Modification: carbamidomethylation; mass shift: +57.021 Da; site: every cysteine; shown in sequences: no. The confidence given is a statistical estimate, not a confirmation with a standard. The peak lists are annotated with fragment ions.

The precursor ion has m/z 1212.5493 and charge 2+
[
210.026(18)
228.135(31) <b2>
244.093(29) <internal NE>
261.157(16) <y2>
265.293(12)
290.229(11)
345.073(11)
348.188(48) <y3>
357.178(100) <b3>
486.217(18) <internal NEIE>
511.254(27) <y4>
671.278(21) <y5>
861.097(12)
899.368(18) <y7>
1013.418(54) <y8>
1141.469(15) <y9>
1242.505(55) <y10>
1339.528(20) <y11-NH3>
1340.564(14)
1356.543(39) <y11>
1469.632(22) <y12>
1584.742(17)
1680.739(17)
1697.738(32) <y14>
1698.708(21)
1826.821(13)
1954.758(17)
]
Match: INEIEQNNLNTQNNNCYSNK 99%
Precursor mass error: +2.8 ppm
Share of listed intensity explained: 77%
Bonds covered: 13 of 19
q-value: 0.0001
Neutral mass: 2423.084 Da
Residues whose order the peaks leave open: I1-N2, I4-Q6, N19-K20

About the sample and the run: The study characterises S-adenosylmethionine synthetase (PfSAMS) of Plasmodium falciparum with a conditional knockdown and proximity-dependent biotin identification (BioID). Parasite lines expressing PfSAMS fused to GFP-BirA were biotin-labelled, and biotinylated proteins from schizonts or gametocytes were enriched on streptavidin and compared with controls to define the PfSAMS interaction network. Sample details: organism: Plasmodium falciparum; strain: NF54; extract: streptavidin pull-down of biotinylated proteins; method: nanoLC-MS/MS Orbitrap Exploris 480 DDA positive mode. Digestion enzyme: trypsin. The fragments were produced by HCD.